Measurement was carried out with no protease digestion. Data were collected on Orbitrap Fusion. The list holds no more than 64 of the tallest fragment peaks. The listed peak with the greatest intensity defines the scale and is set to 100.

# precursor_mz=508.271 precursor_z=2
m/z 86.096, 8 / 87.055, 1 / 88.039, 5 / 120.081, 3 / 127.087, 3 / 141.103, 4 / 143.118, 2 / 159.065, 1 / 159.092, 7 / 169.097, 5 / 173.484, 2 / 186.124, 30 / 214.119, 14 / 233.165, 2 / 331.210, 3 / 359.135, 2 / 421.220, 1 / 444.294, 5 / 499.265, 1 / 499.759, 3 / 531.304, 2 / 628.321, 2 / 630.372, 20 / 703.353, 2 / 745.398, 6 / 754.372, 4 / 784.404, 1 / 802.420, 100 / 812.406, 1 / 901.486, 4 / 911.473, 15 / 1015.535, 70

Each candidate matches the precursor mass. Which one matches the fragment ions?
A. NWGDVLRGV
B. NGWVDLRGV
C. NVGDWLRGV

C, which is NVGDWLRGV. b and y ions matched to peaks: 4 for A, 4 for B and 8 for C.

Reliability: almost certain
Matched peaks:
y3: 331.210
y4: 444.294
y5: 630.372
y6: 745.398
y7: 802.420
y8: 901.486
b2: 214.119
b7++: 421.220
y7-H2O: 784.404
a1: 87.055
a2: 186.124
precursor-H2O++: 499.265
precursor-NH3++: 499.759
precursor: 1015.535
int. GDW: 359.135
imm(L/I): 86.096
imm(D): 88.039
imm(W): 159.092